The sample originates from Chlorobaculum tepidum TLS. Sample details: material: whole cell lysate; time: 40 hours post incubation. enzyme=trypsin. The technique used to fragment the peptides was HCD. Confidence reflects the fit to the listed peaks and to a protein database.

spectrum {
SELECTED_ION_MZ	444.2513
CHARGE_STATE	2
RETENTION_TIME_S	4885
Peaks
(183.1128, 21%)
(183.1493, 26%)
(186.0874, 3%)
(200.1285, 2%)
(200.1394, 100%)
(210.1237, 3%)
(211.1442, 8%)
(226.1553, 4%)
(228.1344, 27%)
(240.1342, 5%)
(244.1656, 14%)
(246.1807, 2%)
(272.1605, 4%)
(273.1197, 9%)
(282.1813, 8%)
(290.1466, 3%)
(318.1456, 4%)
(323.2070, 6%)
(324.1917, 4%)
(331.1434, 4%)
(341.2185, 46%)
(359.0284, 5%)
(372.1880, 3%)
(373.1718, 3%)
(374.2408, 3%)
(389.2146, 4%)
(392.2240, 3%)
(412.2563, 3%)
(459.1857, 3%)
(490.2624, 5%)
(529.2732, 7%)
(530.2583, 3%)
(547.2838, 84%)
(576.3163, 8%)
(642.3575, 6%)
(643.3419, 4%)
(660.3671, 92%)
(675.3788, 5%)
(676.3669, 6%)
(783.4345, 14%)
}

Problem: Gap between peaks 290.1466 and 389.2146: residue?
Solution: A gap of 99.0680 fits valine (V), residue mass 99.0684.

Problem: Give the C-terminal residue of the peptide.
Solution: Arginine (R)

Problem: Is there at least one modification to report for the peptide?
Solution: No, there is none to report.

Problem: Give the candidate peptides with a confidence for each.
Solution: NLLGTVDR 99%

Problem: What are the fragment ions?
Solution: a2 at 200.14 | b2-H2O at 210.12 | b2 at 228.13 | int. LGT at 272.16 | y2-NH3 at 273.12 | y2 at 290.15 | b3-H2O at 323.21 | b3-NH3 at 324.19 | b3 at 341.22 | y3-NH3 at 372.19 | int. GTVD at 373.17 | y3 at 389.21 | y4 at 490.26 | y5-H2O at 529.27 | y5-NH3 at 530.26 | y5 at 547.28 | y6-H2O at 642.36 | y6-NH3 at 643.34 | y6 at 660.37

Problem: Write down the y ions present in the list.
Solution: y2, y3, y4, y5 and y6.